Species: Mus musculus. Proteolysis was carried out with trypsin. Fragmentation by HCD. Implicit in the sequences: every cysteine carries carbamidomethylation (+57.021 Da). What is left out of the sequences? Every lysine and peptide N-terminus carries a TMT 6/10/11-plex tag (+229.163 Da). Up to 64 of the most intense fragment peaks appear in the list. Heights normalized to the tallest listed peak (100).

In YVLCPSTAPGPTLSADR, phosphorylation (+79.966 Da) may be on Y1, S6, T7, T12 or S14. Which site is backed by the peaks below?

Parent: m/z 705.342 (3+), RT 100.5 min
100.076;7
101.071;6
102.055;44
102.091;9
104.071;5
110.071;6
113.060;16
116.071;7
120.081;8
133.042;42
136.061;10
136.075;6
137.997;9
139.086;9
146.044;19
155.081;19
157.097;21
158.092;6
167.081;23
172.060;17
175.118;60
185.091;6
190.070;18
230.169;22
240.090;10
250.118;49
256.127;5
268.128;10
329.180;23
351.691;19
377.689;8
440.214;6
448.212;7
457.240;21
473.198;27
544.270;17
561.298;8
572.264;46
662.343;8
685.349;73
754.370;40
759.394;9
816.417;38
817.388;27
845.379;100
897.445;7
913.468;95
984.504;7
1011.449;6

It is on Y1, making the peptide Y[+79.9663]VLCPSTAPGPTLSADR. There is a fit between b2 at 572.264, b3 at 685.349 and b4 at 845.379 and Y1, and none between b2 at 572.264, b3 at 685.349 and b4 at 845.379 and S6. ion(s): b2 at 572.264, b3 at 685.349 and b4 at 845.379 | fits: Y1 | does not fit: T7. Modification at Y1 explains b3 at 685.349, b4 at 845.379 and y9 at 913.468; modification at T12 does not.

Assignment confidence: secure, 99%
Labelled peaks: imm(C(cam)) 133.042; imm(Y) 136.075; internal-PG 155.081; internal-PS-28 157.097; y1-17 158.092; internal-PS-18 167.081; y1 175.118; internal-PS 185.091; tag ion 230.169; internal-GPT 256.127; y4 448.212; y9(2+) 457.240; b1 473.198; a2 544.270; y5 561.298; b2 572.264; y6 662.343; b3 685.349; y7 759.394; y8 816.417; a4 817.388; b4 845.379; y9 913.468; y10 984.504; b6-18 1011.449